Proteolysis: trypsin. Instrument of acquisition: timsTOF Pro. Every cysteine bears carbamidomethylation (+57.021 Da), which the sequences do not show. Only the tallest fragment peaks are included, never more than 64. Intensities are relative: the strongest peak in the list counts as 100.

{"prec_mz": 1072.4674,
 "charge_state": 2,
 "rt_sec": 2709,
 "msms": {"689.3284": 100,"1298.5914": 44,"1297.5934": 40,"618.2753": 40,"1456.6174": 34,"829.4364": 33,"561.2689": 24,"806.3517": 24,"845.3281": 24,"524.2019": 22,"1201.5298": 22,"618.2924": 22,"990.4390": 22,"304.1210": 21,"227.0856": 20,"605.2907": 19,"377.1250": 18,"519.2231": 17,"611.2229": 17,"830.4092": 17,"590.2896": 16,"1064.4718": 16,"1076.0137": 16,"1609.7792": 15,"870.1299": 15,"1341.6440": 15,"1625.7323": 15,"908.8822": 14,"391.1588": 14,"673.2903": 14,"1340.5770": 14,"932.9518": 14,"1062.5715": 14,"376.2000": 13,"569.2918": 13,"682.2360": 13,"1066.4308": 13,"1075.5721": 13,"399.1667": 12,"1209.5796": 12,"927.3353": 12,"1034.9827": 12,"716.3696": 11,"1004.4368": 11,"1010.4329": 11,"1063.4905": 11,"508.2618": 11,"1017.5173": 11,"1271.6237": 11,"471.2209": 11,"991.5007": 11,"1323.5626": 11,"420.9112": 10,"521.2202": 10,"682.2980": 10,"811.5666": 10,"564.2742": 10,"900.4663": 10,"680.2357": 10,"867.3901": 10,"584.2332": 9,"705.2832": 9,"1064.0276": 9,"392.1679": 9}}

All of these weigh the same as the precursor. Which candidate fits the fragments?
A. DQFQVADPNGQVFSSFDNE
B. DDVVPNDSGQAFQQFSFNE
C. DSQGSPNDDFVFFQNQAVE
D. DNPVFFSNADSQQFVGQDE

Final answer: A, DQFQVADPNGQVFSSFDNE.

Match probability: 0.99
Assignments:
377.1250	y3
391.1588	b3
519.2231	b4
524.2019	y4
611.2229	y5
618.2924	b5
689.3284	b6
845.3281	y7
1323.5626	y12-NH3
1340.5770	y12
1625.7323	y15